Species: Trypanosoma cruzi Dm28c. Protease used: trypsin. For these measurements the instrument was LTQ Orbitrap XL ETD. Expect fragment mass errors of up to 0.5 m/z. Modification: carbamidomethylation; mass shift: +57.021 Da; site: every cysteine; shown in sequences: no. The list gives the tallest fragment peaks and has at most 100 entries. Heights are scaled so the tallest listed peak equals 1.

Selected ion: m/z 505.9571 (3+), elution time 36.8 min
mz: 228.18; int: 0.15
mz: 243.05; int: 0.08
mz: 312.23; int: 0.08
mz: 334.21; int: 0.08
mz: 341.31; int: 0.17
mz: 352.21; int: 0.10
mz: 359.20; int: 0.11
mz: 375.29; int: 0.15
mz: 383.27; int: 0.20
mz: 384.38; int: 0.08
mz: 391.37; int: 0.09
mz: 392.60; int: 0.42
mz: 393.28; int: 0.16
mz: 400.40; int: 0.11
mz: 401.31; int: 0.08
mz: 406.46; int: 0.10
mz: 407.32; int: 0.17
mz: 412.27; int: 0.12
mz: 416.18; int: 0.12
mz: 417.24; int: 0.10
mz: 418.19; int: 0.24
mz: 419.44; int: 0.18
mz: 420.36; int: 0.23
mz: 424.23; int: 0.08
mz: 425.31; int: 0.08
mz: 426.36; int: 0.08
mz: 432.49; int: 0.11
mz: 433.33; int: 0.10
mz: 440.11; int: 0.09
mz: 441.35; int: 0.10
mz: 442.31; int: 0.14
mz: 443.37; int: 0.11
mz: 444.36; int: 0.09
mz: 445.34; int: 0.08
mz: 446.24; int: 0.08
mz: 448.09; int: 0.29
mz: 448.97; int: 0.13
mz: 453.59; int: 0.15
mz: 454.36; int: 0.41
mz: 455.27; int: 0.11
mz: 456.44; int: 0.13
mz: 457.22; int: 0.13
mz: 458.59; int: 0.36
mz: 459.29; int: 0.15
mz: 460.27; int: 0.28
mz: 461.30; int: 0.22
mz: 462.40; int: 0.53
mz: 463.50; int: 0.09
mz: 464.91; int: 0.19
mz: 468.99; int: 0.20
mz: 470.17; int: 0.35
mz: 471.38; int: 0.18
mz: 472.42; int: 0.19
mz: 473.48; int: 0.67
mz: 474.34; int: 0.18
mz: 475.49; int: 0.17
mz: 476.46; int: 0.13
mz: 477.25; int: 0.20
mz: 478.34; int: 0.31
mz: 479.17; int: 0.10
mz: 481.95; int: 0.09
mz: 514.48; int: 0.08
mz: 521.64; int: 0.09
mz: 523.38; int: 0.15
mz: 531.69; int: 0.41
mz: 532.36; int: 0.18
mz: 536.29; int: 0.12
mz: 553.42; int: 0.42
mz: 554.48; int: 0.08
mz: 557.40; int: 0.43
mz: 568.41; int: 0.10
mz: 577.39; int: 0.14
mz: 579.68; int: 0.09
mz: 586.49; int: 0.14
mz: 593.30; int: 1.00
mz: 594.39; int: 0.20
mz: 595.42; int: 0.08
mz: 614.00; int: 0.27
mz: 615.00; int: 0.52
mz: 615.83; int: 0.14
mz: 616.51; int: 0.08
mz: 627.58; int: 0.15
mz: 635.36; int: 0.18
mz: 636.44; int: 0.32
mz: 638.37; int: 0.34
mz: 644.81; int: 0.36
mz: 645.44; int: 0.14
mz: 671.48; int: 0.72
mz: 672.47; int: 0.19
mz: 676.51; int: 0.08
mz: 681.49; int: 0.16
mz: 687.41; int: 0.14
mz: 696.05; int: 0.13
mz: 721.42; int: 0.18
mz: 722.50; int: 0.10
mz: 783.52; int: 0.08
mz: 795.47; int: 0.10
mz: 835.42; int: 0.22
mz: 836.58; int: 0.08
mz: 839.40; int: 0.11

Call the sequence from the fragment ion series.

The precursor ion at m/z 505.9571 carries charge 3+, so its neutral mass is 1514.849 Da.

y ladder from the C-terminus, baseline water + proton = 19.018:
y 407.32: +388.30 = a gap, not read here
y 536.29: +128.97 = E
y 593.30: +57.01 = G
y 721.42: +128.12 = K/Q
y 835.42: +114.00 = N
What remains between the final y ion and the whole peptide (MH+)? 680.44 = a gap, not read here

b-ion series, N-terminus onward, starting at 1.007 (a proton):
b2 228.18: +227.17 = possibly A + R, or K/Q + V, or L/I + N
b4 454.36: +226.18 = possibly E + P, or L/I + L/I
b5 553.42: +99.06 = V
b6 681.49: +128.07 = K/Q
b7 795.47: +113.98 = N

So far the sequence reads <227.17><226.18>V(K/Q)N(K/Q)GE<388.30>, with masses in place of the unread parts.

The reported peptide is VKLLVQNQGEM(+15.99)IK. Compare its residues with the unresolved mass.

- VK: calculated 227.163, observed 227.17
- LL: calculated 226.168, observed 226.18
- M(+15.99)IK: calculated 388.214, observed 388.30
Whole peptide: calculated 1514.849 Da, measured 1514.849.

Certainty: 99%
Fragment ions: 228.18 (b2+), 243.05 (y2-NH3+), 341.31 (b3+ or b6++), 407.32 (y3+), 418.19 (y7++), 454.36 (b4+), 455.27 (b4+ iso1), 462.40 (b8++), 531.69 (y9++), 536.29 (y4+), 553.42 (b5+), 554.48 (b5+ iso1), 593.30 (y5+), 594.39 (y5+ iso1), 644.81 (y11++), 681.49 (b6+), 721.42 (y6+), 722.50 (y6+ iso1), 795.47 (b7+), 835.42 (y7+), 836.58 (y7+ iso1)